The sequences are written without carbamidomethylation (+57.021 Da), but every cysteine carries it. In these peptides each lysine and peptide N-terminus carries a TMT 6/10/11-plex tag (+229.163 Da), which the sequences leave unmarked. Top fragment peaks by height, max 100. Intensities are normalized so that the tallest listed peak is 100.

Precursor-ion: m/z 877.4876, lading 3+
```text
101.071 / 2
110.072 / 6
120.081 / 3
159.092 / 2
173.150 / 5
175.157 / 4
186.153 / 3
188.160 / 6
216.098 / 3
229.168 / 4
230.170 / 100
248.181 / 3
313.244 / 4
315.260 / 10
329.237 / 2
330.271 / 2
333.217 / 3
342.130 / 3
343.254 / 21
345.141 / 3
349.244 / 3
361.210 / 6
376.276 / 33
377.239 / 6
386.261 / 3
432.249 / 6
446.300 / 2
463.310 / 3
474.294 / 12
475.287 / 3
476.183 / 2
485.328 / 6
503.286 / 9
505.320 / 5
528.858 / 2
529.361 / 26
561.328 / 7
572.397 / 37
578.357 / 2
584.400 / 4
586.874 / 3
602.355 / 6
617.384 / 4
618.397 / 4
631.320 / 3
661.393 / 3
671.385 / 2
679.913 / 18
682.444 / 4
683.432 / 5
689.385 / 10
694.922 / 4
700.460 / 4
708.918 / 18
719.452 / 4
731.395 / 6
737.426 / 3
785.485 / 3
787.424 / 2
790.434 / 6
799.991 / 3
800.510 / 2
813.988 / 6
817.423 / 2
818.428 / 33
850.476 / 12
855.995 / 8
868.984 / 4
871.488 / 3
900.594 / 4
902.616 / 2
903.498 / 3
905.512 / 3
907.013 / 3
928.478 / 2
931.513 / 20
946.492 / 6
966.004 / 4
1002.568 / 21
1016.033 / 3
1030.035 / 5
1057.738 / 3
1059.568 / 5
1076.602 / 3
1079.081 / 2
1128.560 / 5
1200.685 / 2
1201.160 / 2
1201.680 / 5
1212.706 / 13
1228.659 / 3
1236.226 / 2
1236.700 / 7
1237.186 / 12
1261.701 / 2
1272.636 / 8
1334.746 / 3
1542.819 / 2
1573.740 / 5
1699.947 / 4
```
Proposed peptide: LMSQELPEDWDKQPVK
Match probability: 99%
Molecular formula: C110[13C]12H195N24[15N]3O34S; Precursor error: +0.6 ppm; Intensity explained: 59%; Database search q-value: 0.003; Source protein: Protein disulfide-isomerase (P4HB, P07237); Position in protein: 355-370; Species: Homo sapiens; Cleavage: one end was not made by the enzyme; Residues the ladder does not order: P7-E8, P14-V15
Peak annotations: 376.276 y1 | 572.397 y3 | 700.460 y4 | 529.361 y5(2+) | 586.874 y6(2+) | 679.913 y7(2+) | 737.426 y8(2+) | 1699.947 y10 | 850.476 y10(2+) | 907.013 y11(2+) | 1079.081 y14(2+) | 343.254 b1 | 474.294 b2 | 561.328 b3 | 689.385 b4 | 818.428 b5 | 931.513 b6 | 1272.636 b9 | 1573.740 b11 | 966.004 b12(2+) | 1030.035 b13(2+) | 682.444 y4-18 | 683.432 y4-17 | 578.357 y6-17(2+) | 315.260 a1 | 446.300 a2 | 661.393 a4 | 790.434 a5 | 871.488 precursor-18(3+) | 216.098 internal-SQ | 342.130 internal-PED | 345.141 internal-SQE | 476.183 internal-MSQE | 101.071 imm(Q) | 159.092 imm(W) | 230.170 whole tag

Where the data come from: The sample material stems from Homo sapiens. Conditions of this sample: run type: fraction series; material: synovial tissue; mixed groups: rheumatoid arthritis pools and osteoarthritis pools; extract: high pH reversed-phase peptide fraction. For digestion, trypsin was used. Instrument: Q Exactive, HCD.